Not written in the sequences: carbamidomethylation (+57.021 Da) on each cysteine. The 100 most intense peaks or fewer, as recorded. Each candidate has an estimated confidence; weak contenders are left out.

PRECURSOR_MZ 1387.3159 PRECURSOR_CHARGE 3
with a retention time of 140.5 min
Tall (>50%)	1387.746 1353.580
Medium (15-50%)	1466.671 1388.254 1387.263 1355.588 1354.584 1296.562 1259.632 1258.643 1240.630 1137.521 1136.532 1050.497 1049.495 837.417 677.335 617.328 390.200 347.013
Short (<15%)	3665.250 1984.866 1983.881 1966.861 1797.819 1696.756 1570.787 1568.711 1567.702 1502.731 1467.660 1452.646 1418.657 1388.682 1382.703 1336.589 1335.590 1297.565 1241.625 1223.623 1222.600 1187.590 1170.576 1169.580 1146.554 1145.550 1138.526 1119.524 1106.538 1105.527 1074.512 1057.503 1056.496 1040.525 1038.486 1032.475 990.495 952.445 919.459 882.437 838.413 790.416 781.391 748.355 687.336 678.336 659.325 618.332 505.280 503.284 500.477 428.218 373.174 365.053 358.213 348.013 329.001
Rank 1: IALDGANGSTSSLAPFLFGDLEADTETIGCSPDGYNINEK (prob. 0.90)
Modifications: only the fixed ones | Molecular formula: C179H275N45O67S | Monoisotopic mass: 4158.9216 Da | Error: +1.0 ppm | Bonds covered: 17 of 39 | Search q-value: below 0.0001 | Precursor neutral mass: 4158.926 Da | Residues the ladder does not order: I1-S12, P15-E22, A23-D24, G34-Y35, N38-K40
Peak assignments:
  1353.580 y12
  1354.584 y12 M+1
  1049.495 y9
  390.200 y3
  1136.532 y10
  1258.643 b14
  617.328 y5
  1050.497 y9 M+1
  837.417 y7
  1240.630 b14-H2O
  1466.671 y13
  1355.588 y12 M+2
  1296.562 y11
  677.335 internal-PFLFGD
  1568.711 y14 M+1
  1335.590 y12-H2O
  503.284 y4
  1169.580 b13-H2O
  838.413 y7 M+1
  1187.590 b13
  1336.589 y12-H2O M+1
  1567.702 y14
  1983.881 y18
  1696.756 y15
  358.213 internal-PFL
  1241.625 b14-H2O M+1
  1056.496 b12-H2O
  1297.565 y11 M+1
  882.437 b10-H2O
  1074.512 b12
  1057.503 b12-H2O M+1
  1170.576 b13-H2O M+1
  1797.819 y16
  952.445 y8
  618.332 y5 M+1
  1966.861 y18-NH3
  1032.475 y9-NH3
  373.174 y3-NH3
  505.280 internal-PFLF
  678.336 internal-PFLFGD M+1
  781.391 b9-H2O

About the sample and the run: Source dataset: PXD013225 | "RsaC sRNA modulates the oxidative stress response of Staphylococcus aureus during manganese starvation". This one is from Staphylococcus aureus. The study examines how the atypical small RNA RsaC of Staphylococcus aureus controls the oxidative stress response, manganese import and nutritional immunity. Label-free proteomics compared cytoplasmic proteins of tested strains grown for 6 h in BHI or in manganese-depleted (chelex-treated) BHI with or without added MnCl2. Recorded for this sample: material: cytoplasmic proteins; method: label-free nanoLC-MS/MS. Digest: trypsin.